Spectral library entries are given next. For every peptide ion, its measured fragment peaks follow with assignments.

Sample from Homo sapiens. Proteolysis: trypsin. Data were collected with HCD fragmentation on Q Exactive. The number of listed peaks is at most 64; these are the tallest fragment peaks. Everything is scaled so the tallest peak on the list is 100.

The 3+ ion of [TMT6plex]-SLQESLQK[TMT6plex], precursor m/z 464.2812
120.0808 : 4
136.0757 : 4
167.0814 : 4
173.1285 : 13
173.1492 : 7
175.1187 : 8
176.1595 : 4
181.0603 : 3
188.1595 : 4
199.0716 : 4
225.0429 : 3
229.1665 : 3
230.1585 : 3
230.1700 : 89 <tag ion>
241.0815 : 11
243.6648 : 9
244.1568 : 10 <y(2)-NH3++>
247.1959 : 2
248.1806 : 32
258.1086 : 3 <int QE>
279.6752 : 3
289.2071 : 4 <a(1)>
310.1028 : 3
313.2433 : 4
315.2588 : 9
317.2022 : 37 <b(1)>
323.7349 : 2
329.2393 : 3
332.2017 : 2
334.2383 : 8
335.6896 : 3
343.2540 : 26
359.0273 : 15
361.0255 : 35
365.2393 : 7
367.2293 : 7
376.2756 : 100 <y(1)>
400.2762 : 3
402.2916 : 14 <a(2)>
412.2744 : 3 <b(2)-H2O>
428.3428 : 4
430.2864 : 73 <b(2)>
433.2973 : 9
447.3129 : 36
456.3379 : 35
480.9379 : 3
486.3243 : 10 <y(2)-H2O>
487.3076 : 42 <y(2)-NH3>
490.3193 : 7
503.2805 : 3
504.3343 : 73 <y(2)>
530.3488 : 11 <a(3)>
558.3445 : 57 <b(3)>
569.4206 : 18
582.3817 : 3
617.4160 : 15 <y(3)>
653.3436 : 3
659.3923 : 17 <a(4)>
687.3874 : 42 <b(4)>
704.4489 : 8 <y(4)>
746.4254 : 11 <a(5)>
756.4102 : 27 <b(5)-H2O>
774.4202 : 25 <b(5)>
1272.6364 : 3
Conf.: very high

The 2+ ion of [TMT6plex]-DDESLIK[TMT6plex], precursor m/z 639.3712
147.0764 : 8
162.0583 : 9
173.1497 : 5
176.1591 : 3
186.1529 : 2
188.1594 : 2
190.0532 : 81
200.1393 : 5
214.1186 : 2
230.1701 : 60 <tag ion>
240.0978 : 31
244.0931 : 6
248.1805 : 6
255.0974 : 6
258.1081 : 28
273.2126 : 3
294.1440 : 2
311.1712 : 2
312.1552 : 5
319.0952 : 10
336.1224 : 13
339.1656 : 2
345.1969 : 14 <b(1)>
363.2074 : 2
376.2756 : 100 <y(1)>
383.1563 : 7
388.2404 : 3
429.1448 : 2
447.1551 : 5
453.2086 : 2
460.2239 : 34 <b(2)>
471.2851 : 2
482.2253 : 2
488.3557 : 2
489.3596 : 63 <y(2)>
546.2229 : 3
561.2714 : 6 <a(3)>
589.2667 : 17 <b(3)>
600.3918 : 10
602.4427 : 9 <y(3)>
618.4033 : 20
630.3655 : 5 <precursor-H2O++>
648.3029 : 6 <a(4)>
658.2864 : 5 <b(4)-H2O>
676.2985 : 23 <b(4)>
689.4752 : 10 <y(4)>
715.4168 : 7
732.4446 : 57
761.3876 : 16 <a(5)>
771.3734 : 7 <b(5)-H2O>
789.3101 : 2
789.3822 : 32 <b(5)>
818.5198 : 14 <y(5)>
831.5115 : 28
902.4682 : 22 <b(6)>
920.4729 : 7
933.5434 : 8 <y(6)>
942.5414 : 3
1048.5686 : 9
1102.5918 : 5
1105.5990 : 3
1119.6128 : 14
1120.6085 : 34
1122.6161 : 26
Conf.: very high

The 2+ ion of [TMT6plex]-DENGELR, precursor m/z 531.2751
155.0813 : 3
156.1133 : 9
157.1082 : 2 <y(1)-H2O>
158.0925 : 21 <y(1)-NH3>
173.1495 : 2
175.1190 : 72 <y(1)>
176.1595 : 3
186.1530 : 3
187.0712 : 3 <int GE>
188.1595 : 2
230.1703 : 44 <tag ion>
248.1808 : 19
255.1444 : 2
271.1764 : 19 <y(2)-NH3>
273.2119 : 7
288.2030 : 100 <y(2)>
291.6401 : 2
294.6452 : 3
301.1140 : 3 <int ENG>
301.2076 : 2
345.1974 : 31 <b(1)>
345.2172 : 3
350.5291 : 2
376.2754 : 8
415.4437 : 2
446.2453 : 10 <a(2)>
474.2398 : 20 <b(2)>
474.2686 : 7 <y(4)>
491.2680 : 3
494.5257 : 2
499.2854 : 3
503.9187 : 2
512.3031 : 2
522.2711 : 11 <precursor-H2O++>
522.7612 : 2 <precursor-NH3++>
560.2872 : 3 <a(3)>
571.2849 : 7 <y(5)-NH3>
588.2816 : 13 <b(3)>
588.3158 : 9 <y(5)>
606.3252 : 2
615.4575 : 2
617.3099 : 7 <a(4)>
641.3686 : 2
645.3044 : 49 <b(4)>
717.3533 : 36 <y(6)>
719.8893 : 2
729.3244 : 3
746.3526 : 50 <a(5)>
757.3203 : 8 <b(5)-NH3>
773.3442 : 3
774.3470 : 97 <b(5)>
774.4180 : 4
832.3801 : 3
850.8482 : 2
859.4353 : 6 <a(6)>
871.3635 : 2
886.3951 : 3
887.4304 : 10 <b(6)>
889.4059 : 8
903.4162 : 14
904.4154 : 33
907.4253 : 38
993.8681 : 2
1079.1729 : 3
Conf.: very high

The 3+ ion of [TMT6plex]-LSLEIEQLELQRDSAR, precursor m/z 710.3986
120.0809 : 7
136.0757 : 8
158.0924 : 5 <y(1)-NH3>
159.0920 : 7
173.1284 : 5 <int SL-CO>
175.1191 : 49 <y(1)>
197.1280 : 5
201.1237 : 9 <int SL>
223.1553 : 8
230.1704 : 91 <tag ion>
248.1805 : 25
284.1580 : 4
330.1666 : 6 <int SLE>
333.1884 : 100 <y(3)>
343.2542 : 11 <b(1)>
359.2123 : 6
376.2767 : 35
402.2116 : 6
423.2331 : 7 <y(7)++>
430.2054 : 8 <y(4)-H2O>
430.2868 : 25 <b(2)>
448.2154 : 26 <y(4)>
458.2829 : 9
458.7263 : 5
467.9896 : 6
483.5258 : 5
489.3581 : 8
502.0816 : 5
543.3714 : 12 <b(3)>
546.8287 : 6
576.3922 : 8
586.3340 : 38
599.8201 : 6
600.3559 : 7
608.3270 : 8 <y(10)++>
610.3761 : 12
630.4003 : 7
671.3964 : 10
672.4139 : 66 <b(4)>
699.4229 : 20
729.3860 : 7 <y(12)++>
739.4215 : 15
760.1484 : 6
775.3925 : 11
785.4976 : 29 <b(5)>
828.4349 : 8 <y(7)-NH3>
845.4326 : 6
850.4941 : 11
852.5018 : 20
893.9680 : 21 <y(15)++>
898.9998 : 29 <b(13)++>
914.5403 : 24 <b(6)>
957.4786 : 9 <y(8)-NH3>
964.0406 : 8
968.9710 : 6
986.5311 : 11
987.0350 : 28
1020.1600 : 7
1027.5582 : 24
1070.5505 : 9 <y(9)-NH3>
1140.6539 : 8
1792.9363 : 8
1824.6597 : 8
2057.4810 : 7
Conf.: very high

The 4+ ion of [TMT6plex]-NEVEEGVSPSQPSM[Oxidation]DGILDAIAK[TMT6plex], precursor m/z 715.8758
120.0810 : 4
136.0759 : 6
157.0972 : 5 <int GV>
157.1336 : 4
175.1190 : 7
183.1128 : 5
183.1493 : 3
185.0921 : 7 <int SP>
187.0715 : 3 <int EG>
201.1236 : 3 <int EV-CO>
202.1190 : 4
211.1446 : 4
229.1183 : 5 <int EV>
230.1702 : 35 <tag ion>
241.0815 : 5 <int EE-H2O>
244.1293 : 4 <int GVS>
248.1807 : 25
259.0926 : 3 <int EE>
295.1401 : 5 <int PSQ-H2O>
313.1506 : 7 <int PSQ>
344.2133 : 5 <b(1)>
351.1871 : 3
376.2758 : 54 <y(1)>
376.6639 : 3
383.1562 : 3
400.1828 : 3 <int SPSQ>
410.2026 : 3 <int PSQP>
415.7086 : 4
440.1787 : 4
445.2617 : 5 <a(2)>
446.3102 : 3
447.3131 : 100 <y(2)>
473.2559 : 21 <b(2)>
525.2676 : 3
535.2524 : 3
537.2681 : 3
539.3398 : 13
544.3314 : 3 <a(3)>
553.2611 : 4
560.3970 : 21 <y(3)>
571.8353 : 5
572.3250 : 24 <b(3)>
628.3403 : 3
631.4347 : 14 <y(4)>
673.3721 : 4 <a(4)>
701.3677 : 27 <b(4)>
719.3231 : 6
730.3779 : 3
746.4621 : 13 <y(5)>
752.3195 : 4
763.3655 : 4
781.3718 : 7
791.4631 : 7
802.4189 : 4 <a(5)>
830.4091 : 18 <b(5)>
835.4192 : 3
859.5477 : 6 <y(6)>
887.4311 : 57 <b(6)>
958.5050 : 8 <a(7)>
986.4995 : 21 <b(7)>
1055.5208 : 6 <b(8)-H2O>
1073.5310 : 16 <b(8)>
1296.7385 : 3
1385.6812 : 6 <b(11)>
Conf.: high

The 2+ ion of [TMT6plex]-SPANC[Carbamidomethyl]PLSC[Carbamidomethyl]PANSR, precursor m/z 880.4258
133.0428 : 4 <imm C(cam)>
141.1021 : 6 <int PA-CO>
169.0970 : 10 <int PA>
175.1188 : 17 <y(1)>
175.1562 : 6
176.1596 : 20
183.1492 : 4
188.1593 : 16
230.1701 : 100 <tag ion>
248.0697 : 4 <int SC[Carbamidomethyl]>
262.1508 : 10 <y(2)>
275.0806 : 5 <int NC[Carbamidomethyl]>
283.1396 : 22 <int PAN>
287.1916 : 7
289.2072 : 57 <a(1)>
300.1666 : 6
317.2022 : 93 <b(1)>
329.1272 : 4 <int C[Carbamidomethyl]PA>
352.1607 : 6
359.1670 : 11 <y(3)-NH3>
370.1715 : 6 <int PANS>
376.1935 : 6 <y(3)>
380.1864 : 7
415.1750 : 6
440.1948 : 6
443.1700 : 12 <int PANC[Carbamidomethyl]>
457.2971 : 11 <a(3)>
458.2065 : 5 <int C[Carbamidomethyl]PLS>
485.2897 : 16 <b(3)>
527.2569 : 18 <y(5)-NH3>
544.2834 : 40 <y(5)>
571.3387 : 7 <a(4)>
599.3344 : 23 <b(4)>
668.3565 : 5
704.3148 : 11 <y(6)>
731.3705 : 23 <a(5)>
759.3654 : 35 <b(5)>
791.3466 : 18 <y(7)>
865.9214 : 4
871.4207 : 4 <precursor-H2O++>
871.9169 : 16 <precursor-NH3++>
904.4243 : 8 <y(8)>
941.5081 : 7 <a(7)>
969.5026 : 11 <b(7)>
984.4595 : 6 <y(9)-NH3>
1001.4824 : 57 <y(9)>
1038.5269 : 4 <b(8)-H2O>
1056.5339 : 10 <b(8)>
1161.5127 : 17 <y(10)>
1188.5723 : 7 <a(9)>
1216.5648 : 9 <b(9)>
1275.5583 : 14 <y(11)>
1346.5913 : 8 <y(12)>
1426.6224 : 5 <y(13)-NH3>
1443.6445 : 58 <y(13)>
1444.6483 : 58 <y(13) isotope>
1513.6720 : 5
1530.6779 : 20
1567.6796 : 4
1568.6830 : 5
1572.7152 : 4
1584.6979 : 6
1585.6893 : 15
1602.7125 : 77
Conf.: very high